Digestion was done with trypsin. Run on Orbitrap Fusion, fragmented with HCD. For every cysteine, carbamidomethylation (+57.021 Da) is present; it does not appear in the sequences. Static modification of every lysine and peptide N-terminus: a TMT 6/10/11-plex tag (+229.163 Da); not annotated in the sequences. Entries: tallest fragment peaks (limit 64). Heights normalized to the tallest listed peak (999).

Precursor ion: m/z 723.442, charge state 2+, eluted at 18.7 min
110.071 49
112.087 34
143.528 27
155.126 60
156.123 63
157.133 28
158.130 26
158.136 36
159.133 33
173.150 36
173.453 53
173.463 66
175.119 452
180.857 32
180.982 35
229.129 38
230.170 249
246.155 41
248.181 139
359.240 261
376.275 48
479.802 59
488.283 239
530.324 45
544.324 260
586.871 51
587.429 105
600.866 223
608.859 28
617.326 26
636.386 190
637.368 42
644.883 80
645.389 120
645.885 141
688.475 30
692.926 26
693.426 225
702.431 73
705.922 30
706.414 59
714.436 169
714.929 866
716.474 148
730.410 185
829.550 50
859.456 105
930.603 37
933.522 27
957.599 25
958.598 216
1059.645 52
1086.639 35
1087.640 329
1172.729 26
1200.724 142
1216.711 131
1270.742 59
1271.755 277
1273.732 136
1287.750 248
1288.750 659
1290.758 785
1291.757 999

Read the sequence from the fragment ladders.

Precursor: m/z 723.442; charge: 2+; neutral mass: 1444.869 Da.

Take water plus a proton (19.018) as the start and read the y series from the C-terminus:
y1 175.119: +156.101 = R
y2 246.155: +71.036 = A
y3 359.240: +113.085 = L/I
y4 488.283: +129.043 = E
y5 617.326: +129.043 = E
y6 730.410: +113.084 = L/I
y7 859.456: +129.046 = E
From the last y ion to the whole peptide (MH+): 586.42 = K(+229.16) with the terminal +229.16

b series, read from the N-terminus, beginning at a proton (1.007):
b1 587.429: +586.422 = K(+229.16) with the terminal +229.16
b2 716.474: +129.045 = E
b3 829.550: +113.076 = L/I
b4 958.598: +129.048 = E
b5 1087.640: +129.042 = E
b6 1200.724: +113.084 = L/I
b7 1271.755: +71.031 = A
MH+ - H2O - last b ion: 156.11 = R

The match is the peptide KELEEIAR. Its calculated mass is 1444.866 Da. The masses do not tell L from I, so that choice is not read from the ladders.

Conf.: 0.99
Matched peaks:
| m/z | ion |
|---|---|
| 112.087 | imm R-NH3 |
| 175.119 | y1 |
| 229.129 | y2-NH3 |
| 230.170 | intact tag |
| 246.155 | y2 |
| 359.240 | y3 |
| 479.802 | b4²⁺ |
| 488.283 | y4 |
| 544.324 | b5²⁺ |
| 587.429 | b1 |
| 600.866 | b6²⁺ |
| 617.326 | y5 |
| 636.386 | b7²⁺ |
| 688.475 | a2 |
| 714.436 | parent-H2O²⁺ |
| 714.929 | parent-NH3²⁺ |
| 716.474 | b2 |
| 730.410 | y6 |
| 829.550 | b3 |
| 859.456 | y7 |
| 930.603 | a4 |
| 958.598 | b4 |
| 1059.645 | a5 |
| 1087.640 | b5 |
| 1172.729 | a6 |
| 1200.724 | b6 |
| 1271.755 | b7 |